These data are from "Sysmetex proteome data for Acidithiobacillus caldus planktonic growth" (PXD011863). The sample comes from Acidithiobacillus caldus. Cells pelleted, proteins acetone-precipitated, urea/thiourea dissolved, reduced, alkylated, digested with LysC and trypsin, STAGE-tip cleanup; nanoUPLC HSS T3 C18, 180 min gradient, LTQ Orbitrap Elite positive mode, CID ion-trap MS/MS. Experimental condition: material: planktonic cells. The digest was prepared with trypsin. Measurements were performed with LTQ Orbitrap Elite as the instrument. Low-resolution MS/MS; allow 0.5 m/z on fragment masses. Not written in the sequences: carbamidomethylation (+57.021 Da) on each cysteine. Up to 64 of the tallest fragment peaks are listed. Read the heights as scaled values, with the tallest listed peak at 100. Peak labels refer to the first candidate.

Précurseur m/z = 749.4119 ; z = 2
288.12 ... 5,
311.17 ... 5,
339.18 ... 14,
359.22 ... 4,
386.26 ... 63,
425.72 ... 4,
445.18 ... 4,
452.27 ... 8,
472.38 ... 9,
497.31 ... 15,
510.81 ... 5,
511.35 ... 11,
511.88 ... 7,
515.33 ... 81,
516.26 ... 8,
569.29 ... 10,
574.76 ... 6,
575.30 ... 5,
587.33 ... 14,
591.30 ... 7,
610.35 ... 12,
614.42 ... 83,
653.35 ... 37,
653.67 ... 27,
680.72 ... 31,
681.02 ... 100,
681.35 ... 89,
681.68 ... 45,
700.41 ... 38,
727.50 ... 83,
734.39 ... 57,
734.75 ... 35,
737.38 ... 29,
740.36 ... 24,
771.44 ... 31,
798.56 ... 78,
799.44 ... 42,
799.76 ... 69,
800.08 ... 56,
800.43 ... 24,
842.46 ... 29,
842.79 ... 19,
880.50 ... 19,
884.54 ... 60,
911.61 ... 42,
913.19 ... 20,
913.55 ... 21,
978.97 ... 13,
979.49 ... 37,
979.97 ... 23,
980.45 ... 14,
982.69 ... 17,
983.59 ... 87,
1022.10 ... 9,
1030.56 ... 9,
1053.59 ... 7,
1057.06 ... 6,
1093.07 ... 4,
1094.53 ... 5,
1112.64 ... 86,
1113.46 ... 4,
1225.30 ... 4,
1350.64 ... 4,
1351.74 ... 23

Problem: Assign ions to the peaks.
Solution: 386.26 is y4+, 515.33 is y5+, 614.42 is y6+, 727.50 is y7+, 798.56 is y8+, 911.61 is y9+, 982.69 is y10+, 1053.59 is y11+, 445.18 is b4+, 516.26 is b5+, 587.33 is b6+, 700.41 is b7+, 771.44 is b8+, 884.54 is b9+, 983.59 is b10+, 1112.64 is b11+, 1351.74 is b14+, 497.31 is y5-H2O+, 569.29 is b6-H2O+, 1094.53 is b11-H2O+, 740.36 is precursor-H2O++, 799.44 is y8+ 13C, 1113.46 is b11+ 13C

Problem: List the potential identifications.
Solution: TDLDAALALVEPAAK
Confidence: 0.99

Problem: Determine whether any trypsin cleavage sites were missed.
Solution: There are none.

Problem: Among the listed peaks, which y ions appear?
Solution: y4, y5, y6, y7, y8, y9, y10 and y11.